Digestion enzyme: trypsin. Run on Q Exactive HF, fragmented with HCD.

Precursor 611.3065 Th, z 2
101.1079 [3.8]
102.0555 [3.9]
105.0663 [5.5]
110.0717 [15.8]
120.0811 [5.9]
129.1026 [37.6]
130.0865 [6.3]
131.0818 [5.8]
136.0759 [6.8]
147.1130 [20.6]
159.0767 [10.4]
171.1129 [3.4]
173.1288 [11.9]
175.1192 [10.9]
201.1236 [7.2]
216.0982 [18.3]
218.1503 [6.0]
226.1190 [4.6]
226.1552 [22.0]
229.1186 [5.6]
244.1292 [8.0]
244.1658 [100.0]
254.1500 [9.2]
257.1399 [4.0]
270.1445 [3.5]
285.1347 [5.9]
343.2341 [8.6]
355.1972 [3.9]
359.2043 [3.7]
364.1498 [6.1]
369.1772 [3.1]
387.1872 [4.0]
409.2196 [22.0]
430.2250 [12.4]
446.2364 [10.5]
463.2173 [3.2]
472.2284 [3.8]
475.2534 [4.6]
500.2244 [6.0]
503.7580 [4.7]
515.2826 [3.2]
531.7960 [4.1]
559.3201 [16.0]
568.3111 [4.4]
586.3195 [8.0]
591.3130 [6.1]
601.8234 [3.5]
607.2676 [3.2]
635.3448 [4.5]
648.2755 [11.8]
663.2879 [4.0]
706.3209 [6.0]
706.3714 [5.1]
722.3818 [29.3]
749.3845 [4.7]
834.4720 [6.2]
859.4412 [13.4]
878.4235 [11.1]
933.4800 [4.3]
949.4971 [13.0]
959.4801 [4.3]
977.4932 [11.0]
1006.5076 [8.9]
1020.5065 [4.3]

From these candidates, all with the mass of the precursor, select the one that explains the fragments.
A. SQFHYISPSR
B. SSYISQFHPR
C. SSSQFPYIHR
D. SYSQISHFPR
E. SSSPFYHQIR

Candidate A: SQFHYISPSR. Ion types: b and y; matched: 12 for A, 1 for B, 1 for C, 1 for D and 1 for E.

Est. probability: 99%
Peak annotations: 175.1192 [y1] | 359.2043 [y3] | 446.2364 [y4] | 559.3201 [y5] | 722.3818 [y6] | 859.4412 [y7] | 430.2250 [y7 2+] | 1006.5076 [y8] | 503.7580 [y8 2+] | 216.0982 [b2] | 500.2244 [b4] | 663.2879 [b5] | 472.2284 [a4] | 110.0717 [immonium H] | 120.0811 [immonium F] | 136.0759 [immonium Y]